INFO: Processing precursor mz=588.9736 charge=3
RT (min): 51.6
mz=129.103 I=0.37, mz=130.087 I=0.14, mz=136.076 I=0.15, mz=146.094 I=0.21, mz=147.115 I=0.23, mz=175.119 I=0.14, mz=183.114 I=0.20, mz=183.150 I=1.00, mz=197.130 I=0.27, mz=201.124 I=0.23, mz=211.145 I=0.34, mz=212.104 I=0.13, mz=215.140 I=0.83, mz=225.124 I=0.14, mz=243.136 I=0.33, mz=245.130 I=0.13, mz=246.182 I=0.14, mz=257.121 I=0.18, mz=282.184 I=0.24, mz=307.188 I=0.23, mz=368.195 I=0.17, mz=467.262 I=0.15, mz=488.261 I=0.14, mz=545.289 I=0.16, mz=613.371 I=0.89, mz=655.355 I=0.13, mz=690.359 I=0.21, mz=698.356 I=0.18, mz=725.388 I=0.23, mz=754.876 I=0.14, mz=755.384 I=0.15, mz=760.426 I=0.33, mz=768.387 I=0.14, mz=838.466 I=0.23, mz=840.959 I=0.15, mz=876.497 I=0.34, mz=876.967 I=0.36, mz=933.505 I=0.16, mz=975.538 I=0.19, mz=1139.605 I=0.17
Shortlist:
1. [+57.0215]-AQLADSFHLQQFFR | very low, 35%
Precursor neutral mass: 1763.899 Da
Matched peaks:
y1	175.119
b2	257.121
y7 2+	488.261
y11 2+	698.356
y12 2+	754.876
y12 2+ M+1	755.384
y6	838.466

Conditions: Sampled organism(s): Homo sapiens. Experimental condition: material: kidney biopsy, formalin-fixed paraffin-embedded; clinical group: focal segmental glomerulosclerosis (children). Digested with trypsin. The instrument in this experiment was Q Exactive HF; ions were fragmented by HCD.